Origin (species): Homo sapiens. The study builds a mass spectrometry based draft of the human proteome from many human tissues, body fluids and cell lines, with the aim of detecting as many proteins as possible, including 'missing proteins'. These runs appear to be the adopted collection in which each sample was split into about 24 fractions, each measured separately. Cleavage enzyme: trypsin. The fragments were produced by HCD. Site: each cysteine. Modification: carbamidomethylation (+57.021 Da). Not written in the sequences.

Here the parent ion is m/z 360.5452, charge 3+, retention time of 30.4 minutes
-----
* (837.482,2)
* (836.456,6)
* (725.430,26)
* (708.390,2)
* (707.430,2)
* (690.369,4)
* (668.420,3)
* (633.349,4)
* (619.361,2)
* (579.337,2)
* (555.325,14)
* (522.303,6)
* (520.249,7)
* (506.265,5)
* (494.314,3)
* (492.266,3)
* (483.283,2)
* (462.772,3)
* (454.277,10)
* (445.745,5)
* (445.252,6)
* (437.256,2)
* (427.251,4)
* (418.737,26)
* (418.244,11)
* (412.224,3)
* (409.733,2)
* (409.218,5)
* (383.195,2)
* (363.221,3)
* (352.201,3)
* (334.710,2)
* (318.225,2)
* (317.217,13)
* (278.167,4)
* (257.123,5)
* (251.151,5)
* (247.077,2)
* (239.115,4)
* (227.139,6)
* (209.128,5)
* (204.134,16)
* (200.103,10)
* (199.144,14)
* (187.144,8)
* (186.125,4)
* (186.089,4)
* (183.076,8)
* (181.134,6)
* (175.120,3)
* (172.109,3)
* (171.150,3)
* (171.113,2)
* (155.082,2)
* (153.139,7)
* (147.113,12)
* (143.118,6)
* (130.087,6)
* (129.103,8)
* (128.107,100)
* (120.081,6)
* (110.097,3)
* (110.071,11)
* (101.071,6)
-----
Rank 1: [Acetyl]-LAQGLTHLGK
Match confidence: 99%
Not ruled out: nothing close
Bond coverage: 9 of 9; From protein: 26S proteasome non-ATPase regulatory subunit 2 (PSMD2, Q13200); Neutral mass: 1078.614 Da; Order taken from the database: none
Peak assignments: 128.107 = a1; 725.430 = y7; 418.737 = y8-NH3²⁺; 204.134 = y2; 555.325 = y5; 199.144 = a2; 317.217 = y3; 147.113 = y1; 110.071 = imm. H; 418.244 = y8-H2O²⁺; 200.103 = int. AQ; 454.277 = y4; 129.103 = y1-H2O; 227.139 = b2; 130.087 = y1-NH3; 143.118 = int. GL-CO; 836.456 = y8-NH3; 101.071 = imm. Q; 209.128 = b2-H2O; 409.218 = int. GLTH; 251.151 = int. HL; 257.123 = int. AQG; 278.167 = y5²⁺; 186.089 = int. QG; 427.251 = y8²⁺; 239.115 = int. TH; 186.125 = y2-H2O; 668.420 = y6; 352.201 = int. LTH; 462.772 = y9²⁺; 363.221 = y7²⁺; 412.224 = b4; 172.109 = int. AQ-CO; 171.113 = int. GL; 707.430 = y7-H2O; 334.710 = y6²⁺; 437.256 = y4-NH3